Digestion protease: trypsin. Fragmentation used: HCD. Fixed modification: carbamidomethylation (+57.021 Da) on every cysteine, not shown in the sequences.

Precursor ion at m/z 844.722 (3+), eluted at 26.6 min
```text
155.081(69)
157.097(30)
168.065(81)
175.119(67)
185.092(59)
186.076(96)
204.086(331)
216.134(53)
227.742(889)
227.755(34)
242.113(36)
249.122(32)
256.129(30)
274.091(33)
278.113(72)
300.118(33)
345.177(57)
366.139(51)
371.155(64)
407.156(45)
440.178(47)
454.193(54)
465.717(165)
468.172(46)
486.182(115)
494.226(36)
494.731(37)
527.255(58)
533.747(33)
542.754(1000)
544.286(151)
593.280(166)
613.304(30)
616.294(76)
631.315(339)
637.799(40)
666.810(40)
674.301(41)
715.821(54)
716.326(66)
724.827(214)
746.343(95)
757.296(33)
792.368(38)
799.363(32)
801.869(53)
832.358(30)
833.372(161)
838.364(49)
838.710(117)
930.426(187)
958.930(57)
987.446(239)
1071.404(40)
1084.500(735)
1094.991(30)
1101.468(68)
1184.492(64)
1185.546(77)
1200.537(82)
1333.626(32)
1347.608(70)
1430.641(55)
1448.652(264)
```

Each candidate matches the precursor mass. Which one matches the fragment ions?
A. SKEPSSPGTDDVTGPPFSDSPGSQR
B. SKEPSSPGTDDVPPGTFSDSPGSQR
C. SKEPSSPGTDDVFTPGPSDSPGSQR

The answer is C, SKEPSSPGTDDVFTPGPSDSPGSQR. b and y ion matches: 12 for A, 12 for B and 25 for C.

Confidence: 99%
Fragment annotation:
ion	m/z
y1+	175.119
y5+	544.286
y6+	631.315
y7+	746.343
y8+	833.372
y9+	930.426
y9++	465.717
y10+	987.446
y10++	494.226
y11+	1084.500
y11++	542.754
y12+	1185.546
y12++	593.280
y13++	666.810
y19++	958.930
b2+	216.134
b3+	345.177
b6+	616.294
b11+	1101.468
b12+	1200.537
b13+	1347.608
b13++	674.301
b14+	1448.652
b14++	724.827
b16++	801.869
y5-NH3+	527.255
y6-H2O+	613.304
y11-H2O++	533.747
b5-H2O++	256.129
b14-H2O+	1430.641
b14-H2O++	715.821
parent-H2O+++	838.710
int. PG	155.081
int. PS-CO	157.097
int. PS	185.092
int. SPG	242.113
int. FT	249.122
int. PSD	300.118
int. PGTD	371.155
int. PGPSD	454.193
int. PGTDD	486.182
y10++ isotope	494.731
b14-H2O++ isotope	716.326